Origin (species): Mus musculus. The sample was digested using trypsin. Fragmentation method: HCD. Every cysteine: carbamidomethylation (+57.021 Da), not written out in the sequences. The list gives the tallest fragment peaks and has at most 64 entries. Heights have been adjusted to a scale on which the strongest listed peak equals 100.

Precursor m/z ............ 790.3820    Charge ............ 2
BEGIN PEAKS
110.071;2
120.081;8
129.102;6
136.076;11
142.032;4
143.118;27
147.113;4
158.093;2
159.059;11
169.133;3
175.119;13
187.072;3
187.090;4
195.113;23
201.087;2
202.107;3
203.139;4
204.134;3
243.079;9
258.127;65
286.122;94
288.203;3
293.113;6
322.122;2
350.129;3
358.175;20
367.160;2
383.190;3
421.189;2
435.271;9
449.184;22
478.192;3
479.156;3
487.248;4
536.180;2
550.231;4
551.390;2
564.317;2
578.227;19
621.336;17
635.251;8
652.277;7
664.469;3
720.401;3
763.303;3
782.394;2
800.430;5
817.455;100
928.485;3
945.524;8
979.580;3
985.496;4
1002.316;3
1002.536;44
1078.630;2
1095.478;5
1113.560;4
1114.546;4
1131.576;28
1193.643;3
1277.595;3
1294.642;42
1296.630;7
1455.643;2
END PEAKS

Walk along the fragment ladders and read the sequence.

The precursor at m/z 790.3820 with charge 2+ has a neutral mass of 1578.749 Da.

The y series is read from the C-terminus and starts from water plus a proton (19.018):
y1 175.119: +156.101 = R
y2 288.203: +113.084 = L/I
y3 435.271: +147.068 = F
y4 564.317: +129.046 = E
y5 621.336: +57.019 = G
y6 720.401: +99.065 = V
y7 817.455: +97.054 = P
y8 945.524: +128.069 = Q
y9 1002.536: +57.012 = G
y10 1131.576: +129.040 = E
y11 1294.642: +163.066 = Y
Step from the last y ion to MH+: 285.11 = a gap that this step does not resolve

Starting from a proton (1.007), the b series reads from the N-terminus:
b? 286.122: +285.115 = a gap that this step does not resolve
b? 449.184: +163.062 = Y
b? 578.227: +129.043 = E
b? 635.251: +57.024 = G
b? 763.303: +128.052 = Q

The steps fix (285.115 Da)YEGQPVGEFLR, where a mass stands for residues that they leave open. L = Leu or Ile.

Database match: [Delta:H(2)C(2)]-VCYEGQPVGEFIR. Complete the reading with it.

[Delta:H(2)C(2)]-VC[Carbamidomethyl] weighs 285.115, for the gap of 285.115.
Peptide mass: 1578.750 Da (calculated).

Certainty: probable, 90%
Peak identities: {"y7+": 817.46, "b2+": 286.12, "a2+": 258.13, "y9+": 1002.54, "y11+": 1294.64, "y10+": 1131.58, "b3+": 449.18, "b4+": 578.23, "y5+": 621.34, "y1+": 175.12, "imm. Y": 136.08, "y3+": 435.27, "y8+": 945.52, "b5+": 635.25, "imm. F": 120.08, "int(YE)": 293.11, "y7-NH3+": 800.43, "y10-NH3+": 1114.55, "a4+": 550.23, "y10-H2O+": 1113.56, "y8-NH3+": 928.49, "int(YEGQ)": 478.19, "y2+": 288.20, "int(EG)": 187.07, "b6+": 763.30, "y6+": 720.40, "int(PVGE)": 383.19, "y4+": 564.32, "a3+": 421.19, "y1-NH3+": 158.09}